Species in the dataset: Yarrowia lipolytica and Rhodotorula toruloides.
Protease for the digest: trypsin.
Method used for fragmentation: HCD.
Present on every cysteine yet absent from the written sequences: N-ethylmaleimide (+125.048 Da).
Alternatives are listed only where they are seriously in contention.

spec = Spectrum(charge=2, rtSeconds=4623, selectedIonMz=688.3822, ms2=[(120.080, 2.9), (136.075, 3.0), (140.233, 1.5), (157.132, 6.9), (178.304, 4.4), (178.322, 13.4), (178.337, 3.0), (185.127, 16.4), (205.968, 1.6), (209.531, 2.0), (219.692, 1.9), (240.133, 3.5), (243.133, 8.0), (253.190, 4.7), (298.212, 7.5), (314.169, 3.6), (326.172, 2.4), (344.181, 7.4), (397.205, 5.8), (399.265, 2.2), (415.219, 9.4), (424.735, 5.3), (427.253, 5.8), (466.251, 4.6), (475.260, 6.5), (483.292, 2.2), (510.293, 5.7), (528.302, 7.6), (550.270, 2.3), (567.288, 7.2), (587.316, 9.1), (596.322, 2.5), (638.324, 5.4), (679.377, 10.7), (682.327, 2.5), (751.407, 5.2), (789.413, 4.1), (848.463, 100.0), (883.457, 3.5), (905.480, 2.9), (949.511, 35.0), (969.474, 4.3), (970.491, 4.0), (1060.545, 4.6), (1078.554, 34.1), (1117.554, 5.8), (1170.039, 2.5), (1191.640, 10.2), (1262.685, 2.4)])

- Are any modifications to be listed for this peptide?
  No, there is none to report.

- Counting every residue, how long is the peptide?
  Its length is 13 residues.

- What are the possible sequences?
  LAIETPLASAFSR 99%

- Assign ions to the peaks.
  120.080: imm(F); 157.132: a2; 185.127: b2; 243.133: int IE; 298.212: b3; 314.169: int AIE; 326.172: int IET-H2O; 344.181: int IET; 415.219: int AIET; 424.735: y8 2+; 427.253: b4; 466.251: y9-H2O 2+; 475.260: y9 2+; 510.293: b5-H2O; 528.302: b5; 567.288: y5; 587.316: y11-H2O 2+; 596.322: y11 2+; 638.324: y6; 679.377: precursor-H2O 2+; 751.407: y7; 848.463: y8; 949.511: y9; 1060.545: y10-H2O; 1078.554: y10; 1191.640: y11; 1262.685: y12

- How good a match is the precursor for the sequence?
  Calculation gives m/z 688.3826, hence an error of -0.6 ppm.

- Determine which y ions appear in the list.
  y5, y6, y7, y8, y9, y10, y11 and y12.